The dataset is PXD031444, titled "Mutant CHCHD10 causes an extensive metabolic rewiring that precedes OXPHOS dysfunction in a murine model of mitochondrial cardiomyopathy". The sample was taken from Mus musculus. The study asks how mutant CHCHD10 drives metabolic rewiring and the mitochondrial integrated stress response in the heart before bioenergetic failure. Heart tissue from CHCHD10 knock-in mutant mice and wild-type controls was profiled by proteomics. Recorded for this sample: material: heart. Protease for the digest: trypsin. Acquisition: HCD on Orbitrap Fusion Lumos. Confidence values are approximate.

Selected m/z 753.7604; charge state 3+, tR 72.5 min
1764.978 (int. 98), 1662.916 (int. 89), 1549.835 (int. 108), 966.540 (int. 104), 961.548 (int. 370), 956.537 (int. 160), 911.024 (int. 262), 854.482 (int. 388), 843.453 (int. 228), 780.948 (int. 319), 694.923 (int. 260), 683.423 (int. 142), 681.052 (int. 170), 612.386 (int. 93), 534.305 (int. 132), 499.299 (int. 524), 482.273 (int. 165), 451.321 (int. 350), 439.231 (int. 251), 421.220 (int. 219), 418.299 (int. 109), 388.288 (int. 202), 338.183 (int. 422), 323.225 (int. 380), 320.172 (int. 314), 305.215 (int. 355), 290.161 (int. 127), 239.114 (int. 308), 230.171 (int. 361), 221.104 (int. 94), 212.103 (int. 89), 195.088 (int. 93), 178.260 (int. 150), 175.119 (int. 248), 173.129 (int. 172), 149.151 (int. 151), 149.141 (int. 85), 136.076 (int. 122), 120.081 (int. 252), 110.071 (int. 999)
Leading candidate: SLHTLFGDK(+304.21)LC(+57.02)AIPNLR [confident, 99%]
PTMs: a TMTpro tag on K9 and carbamidomethylation on C11
Formula: C95[13C]7H168N26[15N]2O27S
Precursor mass error: +2.8 ppm
Explained intensity: 71%
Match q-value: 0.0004
Protein: Albumin (Alb, P07724)
Protein positions: 89-105
Annotation: 110.071 -> imm H; 120.081 -> imm F; 173.129 -> a2+; 175.119 -> y1+; 212.103 -> int PN; 221.104 -> int HT-H2O; 239.114 -> int HT; 305.215 -> tag ion; 320.172 -> b3-H2O+; 338.183 -> b3+; 421.220 -> b4-H2O+; 439.231 -> b4+; 482.273 -> y4-NH3+; 499.299 -> y4+; 534.305 -> b5-H2O+; 612.386 -> y5+; 683.423 -> y6+; 694.923 -> y9++; 780.948 -> y11++; 843.453 -> y7+; 854.482 -> y12++; 911.024 -> y13++; 956.537 -> y8+; 961.548 -> y14++